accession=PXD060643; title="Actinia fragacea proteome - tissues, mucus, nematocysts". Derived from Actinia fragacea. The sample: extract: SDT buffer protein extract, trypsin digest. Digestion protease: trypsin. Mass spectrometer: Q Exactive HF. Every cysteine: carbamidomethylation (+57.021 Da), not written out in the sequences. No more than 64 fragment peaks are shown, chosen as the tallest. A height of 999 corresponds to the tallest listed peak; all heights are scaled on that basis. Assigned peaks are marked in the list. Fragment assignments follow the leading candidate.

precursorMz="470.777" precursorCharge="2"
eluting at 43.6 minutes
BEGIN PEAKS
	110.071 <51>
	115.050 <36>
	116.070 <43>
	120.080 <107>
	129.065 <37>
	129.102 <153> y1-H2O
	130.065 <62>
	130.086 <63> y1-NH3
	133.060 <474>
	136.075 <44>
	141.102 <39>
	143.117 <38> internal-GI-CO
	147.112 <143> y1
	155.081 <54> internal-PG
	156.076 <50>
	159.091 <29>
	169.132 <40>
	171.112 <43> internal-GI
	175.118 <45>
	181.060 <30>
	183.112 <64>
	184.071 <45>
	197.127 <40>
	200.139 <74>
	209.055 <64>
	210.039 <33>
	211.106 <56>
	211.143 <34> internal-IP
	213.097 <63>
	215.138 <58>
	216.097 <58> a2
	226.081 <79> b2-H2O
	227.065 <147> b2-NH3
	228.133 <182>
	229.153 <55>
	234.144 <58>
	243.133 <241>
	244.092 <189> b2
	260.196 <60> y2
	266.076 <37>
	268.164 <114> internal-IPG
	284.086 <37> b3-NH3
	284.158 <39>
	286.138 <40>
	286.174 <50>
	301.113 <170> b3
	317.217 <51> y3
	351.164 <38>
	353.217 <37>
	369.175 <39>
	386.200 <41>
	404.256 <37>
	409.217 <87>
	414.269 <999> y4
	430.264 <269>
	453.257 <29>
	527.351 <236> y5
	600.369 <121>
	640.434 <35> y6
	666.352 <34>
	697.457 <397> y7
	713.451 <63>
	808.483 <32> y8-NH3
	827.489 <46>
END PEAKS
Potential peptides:
- DQGIIPGIK (prob. 99%)
Mods: none
Molecular formula: C42H73N11O13
Explained intensity: 50%
Observed mass: 939.539 Da